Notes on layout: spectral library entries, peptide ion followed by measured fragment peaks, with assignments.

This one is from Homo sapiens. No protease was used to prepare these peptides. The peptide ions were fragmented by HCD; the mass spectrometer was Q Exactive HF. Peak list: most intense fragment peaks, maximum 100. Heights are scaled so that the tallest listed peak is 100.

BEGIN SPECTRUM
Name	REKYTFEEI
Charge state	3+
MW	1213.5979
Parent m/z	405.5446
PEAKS
mz=84.046, y=19, ion=imm(E-H2O)
mz=84.082, y=12, ion=imm(K-NH3)
mz=85.030, y=1
mz=86.054, y=2
mz=86.098, y=100, ion=imm(L/I)
mz=87.046, y=2
mz=88.041, y=2
mz=101.072, y=1
mz=102.056, y=29, ion=imm(E)
mz=104.072, y=2
mz=107.051, y=1
mz=110.073, y=2
mz=112.088, y=1, ion=imm(R-NH3)
mz=118.088, y=2
mz=120.082, y=64, ion=imm(F)
mz=122.083, y=3
mz=125.061, y=2
mz=129.067, y=4
mz=129.104, y=12
mz=130.051, y=3
mz=132.103, y=35, ion=y1
mz=136.077, y=18, ion=imm(Y)
mz=143.119, y=2
mz=154.088, y=1
mz=166.088, y=2
mz=176.109, y=2
mz=195.151, y=4
mz=197.131, y=7
mz=201.126, y=2
mz=203.120, y=2
mz=212.867, y=4
mz=212.880, y=2
mz=213.089, y=3
mz=221.131, y=10, ion=internal TF-CO
mz=226.121, y=3
mz=231.115, y=2, ion=internal TF-H2O
mz=236.152, y=2
mz=237.126, y=1
mz=240.101, y=3
mz=240.137, y=2
mz=241.084, y=4, ion=internal EE-H2O
mz=243.136, y=5, ion=y2-H2O
mz=246.184, y=2
mz=247.110, y=2
mz=249.126, y=9, ion=internal TF
mz=259.095, y=3, ion=internal EE
mz=277.121, y=5, ion=internal FE
mz=280.156, y=3, ion=b4-H2O++
mz=286.154, y=4, ion=b2
mz=303.181, y=2
mz=325.688, y=3
mz=330.680, y=2, ion=b5-H2O++
mz=348.698, y=3
mz=362.189, y=2
mz=372.691, y=2
mz=381.704, y=3
mz=386.196, y=2
mz=387.205, y=3
mz=390.217, y=5
mz=390.711, y=2
mz=395.202, y=2
mz=399.223, y=14
mz=413.220, y=7, ion=b6++
mz=414.250, y=3, ion=b3
mz=431.277, y=2
mz=445.733, y=2
mz=446.228, y=3
mz=454.738, y=3
mz=455.234, y=2
mz=459.730, y=3
mz=463.745, y=5
mz=468.737, y=6, ion=b7-H2O++
mz=471.298, y=2
mz=477.742, y=5, ion=b7++
mz=519.260, y=2
mz=525.283, y=4
mz=532.294, y=4
mz=532.767, y=14
mz=542.264, y=4, ion=b8++
mz=549.320, y=3, ion=a4
mz=559.307, y=2, ion=b4-H2O
mz=577.314, y=4, ion=b4
mz=587.317, y=2
mz=634.338, y=2
mz=650.370, y=2, ion=a5
mz=660.352, y=5, ion=b5-H2O
mz=678.365, y=5, ion=b5
mz=688.347, y=3
mz=706.356, y=2
mz=745.370, y=2
mz=762.385, y=1
mz=771.384, y=3
mz=789.396, y=6
mz=797.434, y=2, ion=a6
mz=807.409, y=4
mz=825.428, y=2, ion=b6
mz=918.434, y=2
mz=926.474, y=2, ion=a7
mz=936.454, y=1
mz=954.477, y=2, ion=b7
END SPECTRUM
ID confidence: 0.99

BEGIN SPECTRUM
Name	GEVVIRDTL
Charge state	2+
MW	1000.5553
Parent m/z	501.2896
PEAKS
mz=70.067, y=19
mz=72.082, y=61, ion=imm(V)
mz=72.085, y=2
mz=74.061, y=8, ion=imm(T)
mz=84.046, y=12, ion=imm(E-H2O)
mz=84.082, y=12
mz=86.098, y=100, ion=imm(L/I)
mz=87.057, y=2
mz=101.072, y=7
mz=102.056, y=20, ion=imm(E)
mz=104.072, y=2
mz=110.073, y=12
mz=112.089, y=2, ion=imm(R-NH3)
mz=115.088, y=3
mz=117.067, y=2
mz=118.088, y=5
mz=120.082, y=19
mz=124.041, y=4
mz=129.104, y=17
mz=132.103, y=30, ion=y1
mz=133.088, y=2
mz=136.077, y=4
mz=141.067, y=14
mz=143.119, y=18
mz=155.083, y=5
mz=157.135, y=17
mz=159.078, y=26, ion=a2
mz=159.115, y=3
mz=169.099, y=2
mz=169.135, y=2
mz=171.115, y=5
mz=171.151, y=12, ion=internal VV-CO
mz=173.094, y=18
mz=173.130, y=13
mz=183.115, y=3
mz=185.130, y=10
mz=185.167, y=12, ion=internal VI-CO
mz=186.066, y=2
mz=187.073, y=47, ion=b2
mz=187.110, y=3
mz=187.146, y=6
mz=189.089, y=2, ion=internal DT-CO
mz=189.125, y=4
mz=197.131, y=4
mz=199.146, y=5, ion=internal VV
mz=199.183, y=3
mz=201.089, y=12
mz=201.126, y=9, ion=internal EV-CO
mz=213.110, y=9
mz=213.123, y=2
mz=213.161, y=5, ion=internal VI
mz=215.141, y=6, ion=y2-H2O
mz=217.084, y=6, ion=internal DT
mz=219.136, y=3
mz=229.121, y=4, ion=internal EV
mz=233.152, y=3, ion=y2
mz=240.137, y=2
mz=243.136, y=7
mz=247.132, y=5
mz=258.147, y=5, ion=a3
mz=286.142, y=16, ion=b3
mz=302.105, y=3
mz=308.682, y=2
mz=316.117, y=2
mz=340.201, y=4
mz=342.613, y=2
mz=343.114, y=2
mz=388.728, y=8
mz=413.186, y=6
mz=428.311, y=3
mz=442.774, y=4
mz=451.268, y=6
mz=457.169, y=3
mz=465.266, y=2
mz=484.270, y=3
mz=486.787, y=14
mz=491.799, y=2
mz=492.291, y=2
mz=498.310, y=3
mz=503.783, y=2
mz=504.283, y=9, ion=y4
mz=540.268, y=4
mz=548.292, y=2
mz=601.376, y=2
mz=615.393, y=3
mz=616.355, y=2
mz=617.368, y=26, ion=y5
mz=653.353, y=3
mz=654.403, y=3, ion=b6
mz=679.394, y=2
mz=686.431, y=2
mz=703.391, y=4
mz=716.437, y=30, ion=y6
mz=770.414, y=3
mz=771.415, y=6
mz=801.455, y=8
mz=815.508, y=13, ion=y7
mz=842.481, y=3, ion=a8
mz=870.484, y=3, ion=b8
mz=884.508, y=2
END SPECTRUM
ID confidence: 0.99